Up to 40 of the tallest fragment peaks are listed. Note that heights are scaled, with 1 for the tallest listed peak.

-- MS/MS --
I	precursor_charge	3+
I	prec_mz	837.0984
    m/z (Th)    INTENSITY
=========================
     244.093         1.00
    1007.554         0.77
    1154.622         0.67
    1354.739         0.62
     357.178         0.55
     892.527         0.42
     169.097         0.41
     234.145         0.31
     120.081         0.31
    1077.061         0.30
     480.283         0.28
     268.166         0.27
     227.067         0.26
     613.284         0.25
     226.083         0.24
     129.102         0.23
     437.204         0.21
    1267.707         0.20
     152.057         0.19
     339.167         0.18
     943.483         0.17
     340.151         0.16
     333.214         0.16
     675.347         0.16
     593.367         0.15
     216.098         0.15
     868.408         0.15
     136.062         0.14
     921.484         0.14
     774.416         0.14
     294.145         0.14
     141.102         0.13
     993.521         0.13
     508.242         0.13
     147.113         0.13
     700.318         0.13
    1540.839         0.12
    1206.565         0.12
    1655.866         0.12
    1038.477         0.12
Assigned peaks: 147.113 y1 | 234.145 y2 | 333.214 y3 | 480.283 y4 | 593.367 y5 | 892.527 y8 | 1007.554 y9 | 1154.622 y10 | 1267.707 y11 | 1354.739 y12 | 1540.839 y14 | 1655.866 y15 | 943.483 y17²⁺ | 1077.061 y20²⁺ | 244.093 b2 | 357.178 b3 | 129.102 y1-H2O | 226.083 b2-H2O | 227.067 b2-NH3 | 339.167 b3-H2O | 340.151 b3-NH3 | 437.204 b4-NH3 | 508.242 b5-NH3 | 1038.477 b10-H2O | 216.098 a2 | 141.102 PA-CO internal | 169.097 PA internal | 268.166 PAV internal | 613.284 PAVTED internal | 120.081 immonium F
Assignment: QDLPAVTEDSVSLFN[Deamidated]GNKIFVSK (firm)
Precursor mass error: -0.6 ppm
Matched intensity: 86%

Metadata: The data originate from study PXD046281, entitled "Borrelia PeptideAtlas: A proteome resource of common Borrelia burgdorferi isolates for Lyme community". Sample origin: Borreliella burgdorferi. Experimental condition: run type: fraction series; strain: B31-5A4; extract: total proteome, high pH reversed-phase fractionation; fraction: fraction 4.